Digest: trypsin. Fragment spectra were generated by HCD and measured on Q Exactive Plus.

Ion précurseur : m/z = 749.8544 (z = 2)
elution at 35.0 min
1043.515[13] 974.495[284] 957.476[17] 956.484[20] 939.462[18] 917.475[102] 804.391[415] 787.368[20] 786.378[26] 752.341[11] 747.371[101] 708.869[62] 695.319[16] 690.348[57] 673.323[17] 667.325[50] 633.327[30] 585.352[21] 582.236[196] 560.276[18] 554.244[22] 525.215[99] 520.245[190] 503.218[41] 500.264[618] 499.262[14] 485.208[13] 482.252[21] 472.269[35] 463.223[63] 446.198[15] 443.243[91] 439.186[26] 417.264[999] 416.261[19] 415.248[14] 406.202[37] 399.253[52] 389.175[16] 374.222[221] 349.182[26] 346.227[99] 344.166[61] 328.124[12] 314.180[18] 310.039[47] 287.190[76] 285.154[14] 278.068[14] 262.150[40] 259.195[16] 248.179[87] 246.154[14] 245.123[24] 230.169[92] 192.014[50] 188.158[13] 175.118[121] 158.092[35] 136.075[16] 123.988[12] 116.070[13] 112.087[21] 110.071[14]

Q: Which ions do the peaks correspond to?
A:
- 175.118: y(1) +R
- 262.150: y(2) +S
- 349.182: y(3) +S
- 406.202: y(4) +G
- 463.223: y(5) +G
- 520.245: y(6) +G
- 633.327: y(7) +I
- 690.348: y(8) +G
- 747.371: y(9) +G
- 804.391: y(10) +G
- 917.475: y(11) +I
- 974.495: y(12) +G
- 287.190: b(1) +(tmt)-G
- 374.222: b(2) +S
- 525.215: b(3) +C(triox)
- 582.236: b(4) +G
- 695.319: b(5) +I
- 752.341: b(6) +G
- 158.092: y(1)-NH3
- 245.123: y(2)-NH3
- 389.175: y(4)-NH3
- 446.198: y(5)-NH3
- 503.218: y(6)-NH3
- 673.323: y(8)-NH3
- 786.378: y(10)-H2O
- 787.368: y(10)-NH3
- 956.484: y(12)-H2O
- 957.476: y(12)-NH3
- 554.244: y(13)-H2O++
- 259.195: a(1)
- 346.227: a(2)
- 667.325: a(5)
- 285.154: internal GIGG
- 112.087: immonium R-NH3
- 230.169: whole tag

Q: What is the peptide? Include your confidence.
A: {"(tmt)-GSC(triox)GIGGGIGGGSSR": "very likely"}